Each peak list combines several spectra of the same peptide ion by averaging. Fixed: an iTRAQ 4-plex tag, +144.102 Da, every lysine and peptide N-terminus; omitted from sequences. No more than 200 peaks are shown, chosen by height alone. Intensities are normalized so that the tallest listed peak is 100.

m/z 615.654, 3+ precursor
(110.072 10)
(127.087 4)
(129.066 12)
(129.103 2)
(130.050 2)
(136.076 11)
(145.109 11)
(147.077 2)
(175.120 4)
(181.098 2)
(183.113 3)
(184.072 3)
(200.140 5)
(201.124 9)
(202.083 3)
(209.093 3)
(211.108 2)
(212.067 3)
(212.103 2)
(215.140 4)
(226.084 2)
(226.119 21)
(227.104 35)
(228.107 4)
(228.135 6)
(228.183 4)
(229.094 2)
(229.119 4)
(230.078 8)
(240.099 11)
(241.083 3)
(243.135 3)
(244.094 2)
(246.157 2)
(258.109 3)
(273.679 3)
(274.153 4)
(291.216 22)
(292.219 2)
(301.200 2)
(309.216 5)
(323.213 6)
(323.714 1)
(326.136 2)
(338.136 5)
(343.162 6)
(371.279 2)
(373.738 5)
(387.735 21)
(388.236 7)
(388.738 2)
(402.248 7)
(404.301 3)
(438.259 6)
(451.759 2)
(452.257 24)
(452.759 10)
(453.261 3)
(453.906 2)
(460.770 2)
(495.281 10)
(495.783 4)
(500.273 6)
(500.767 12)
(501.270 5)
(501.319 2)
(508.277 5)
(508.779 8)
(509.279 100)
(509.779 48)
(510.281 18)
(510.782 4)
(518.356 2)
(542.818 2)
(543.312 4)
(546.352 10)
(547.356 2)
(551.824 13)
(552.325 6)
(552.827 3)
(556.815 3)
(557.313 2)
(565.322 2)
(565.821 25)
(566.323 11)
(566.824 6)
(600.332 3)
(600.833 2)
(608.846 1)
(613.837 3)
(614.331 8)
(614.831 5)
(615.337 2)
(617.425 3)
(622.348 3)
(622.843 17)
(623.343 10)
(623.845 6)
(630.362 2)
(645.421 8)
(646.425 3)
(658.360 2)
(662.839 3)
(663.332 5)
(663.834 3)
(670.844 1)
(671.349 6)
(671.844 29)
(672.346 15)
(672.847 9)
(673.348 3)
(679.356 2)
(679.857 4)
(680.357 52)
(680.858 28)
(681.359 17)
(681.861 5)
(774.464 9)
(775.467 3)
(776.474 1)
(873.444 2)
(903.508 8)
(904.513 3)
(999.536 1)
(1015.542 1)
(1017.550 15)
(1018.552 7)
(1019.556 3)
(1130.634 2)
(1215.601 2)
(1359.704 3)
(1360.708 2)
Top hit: EKVEENLNDIEQP [very high]
Mods: only the fixed ones
Formula: C73[13C]6H129N19[15N]2O29
Cleavages seen: 9 of 12
Residues whose order the peaks leave open: I10-P13
Peak assignments: 145.109 whole tag, 200.140 int. NL-CO, 201.124 int. VE-CO, 202.083 int. ND-CO, 211.108 int. VE-H2O, 215.140 int. IE-CO, 226.084 int. EN-H2O, 226.119 y2-H2O, 227.104 y2-NH3, 228.107 y2-NH3 isotope, 228.135 int. NL, 229.119 int. VE, 230.078 int. ND, 240.099 int. EQ-H2O, 243.135 int. IE, 244.094 int. EN, 246.157 a1, 258.109 int. EQ, 273.679 b2^2+, 274.153 b1, 323.213 b3^2+, 323.714 b3^2+ isotope, 343.162 int. LND, 387.735 b4^2+, 388.236 b4^2+ isotope, 388.738 b4^2+ 2nd isotope, 452.257 b5^2+, 452.759 b5^2+ isotope, 453.261 b5^2+ 2nd isotope, 500.273 b6-H2O^2+, 500.767 b6-NH3^2+, 501.270 b6-NH3^2+ isotope, 501.319 int. KVE, 509.279 b6^2+, 509.779 b6^2+ isotope, 510.281 b6^2+ 2nd isotope, 510.782 b6^2+ 3rd isotope, 518.356 a2, 546.352 b2, 547.356 b2 isotope, 556.815 b7-H2O^2+, 557.313 b7-H2O^2+ isotope, 565.821 b7^2+, 566.323 b7^2+ isotope, 566.824 b7^2+ 2nd isotope, 613.837 b8-H2O^2+, 617.425 a3, 622.843 b8^2+, 623.343 b8^2+ isotope, 623.845 b8^2+ 2nd isotope, 630.362 int. KVEE, 645.421 b3, 646.425 b3 isotope, 671.349 b9-H2O^2+, 671.844 b9-NH3^2+, 672.346 b9-NH3^2+ isotope, 672.847 b9-NH3^2+ 2nd isotope, 673.348 b9-NH3^2+ 3rd isotope, 680.357 b9^2+, 680.858 b9^2+ isotope, 681.359 b9^2+ 2nd isotope, 681.861 b9^2+ 3rd isotope, 774.464 b4, 775.467 b4 isotope, 776.474 b4 2nd isotope, 903.508 b5, 904.513 b5 isotope, 999.536 b6-H2O, 1017.550 b6, 1018.552 b6 isotope, 1019.556 b6 2nd isotope, 1130.634 b7, 1359.704 b9, 1360.708 b9 isotope

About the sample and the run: In terms of species, the sample is from Plasmodium falciparum. The fragments were produced by HCD.